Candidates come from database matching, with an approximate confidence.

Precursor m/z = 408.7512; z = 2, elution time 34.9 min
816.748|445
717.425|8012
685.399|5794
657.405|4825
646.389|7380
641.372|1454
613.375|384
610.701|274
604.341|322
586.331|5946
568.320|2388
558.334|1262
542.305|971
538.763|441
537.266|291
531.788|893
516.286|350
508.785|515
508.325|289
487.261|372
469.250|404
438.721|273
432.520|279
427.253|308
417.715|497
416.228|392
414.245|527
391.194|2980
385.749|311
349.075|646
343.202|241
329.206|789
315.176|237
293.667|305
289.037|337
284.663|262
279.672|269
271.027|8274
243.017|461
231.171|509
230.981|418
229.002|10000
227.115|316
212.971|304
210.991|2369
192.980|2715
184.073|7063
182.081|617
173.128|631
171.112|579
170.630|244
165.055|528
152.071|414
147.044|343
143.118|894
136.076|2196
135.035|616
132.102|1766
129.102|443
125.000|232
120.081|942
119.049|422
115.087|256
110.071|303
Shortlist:
* VASRATVL: high
Modified residues: none
Calculated monoisotopic mass: 815.4865 Da
Share of listed intensity explained: 43%
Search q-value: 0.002
Protein's organism: Homo sapiens
Residues the ladder does not order: S3-R4, A5-T6
Peak labels: y1 = 132.102 | a2 = 143.118 | b2 = 171.112 | y2 = 231.171 | b6-H2O^2 = 284.663 | b6^2 = 293.667 | internal ASR = 315.176 | b7^2 = 343.202 | b4 = 414.245 | internal SRAT = 416.228 | a6 = 558.334 | b6-H2O = 568.320 | b6 = 586.331 | y6 = 646.389 | a7 = 657.405 | b7 = 685.399 | y7 = 717.425

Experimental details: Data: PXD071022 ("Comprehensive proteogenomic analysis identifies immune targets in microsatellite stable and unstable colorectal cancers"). The sample was taken from Homo sapiens. Sample details: material: primary tumor tissue (large intestine); clinical group: colorectal adenocarcinoma; extract: HLA class I peptides (W6/32 immunoprecipitation). Enzyme: none (no digestion step). The experiment used Orbitrap Ascend as its mass spectrometer.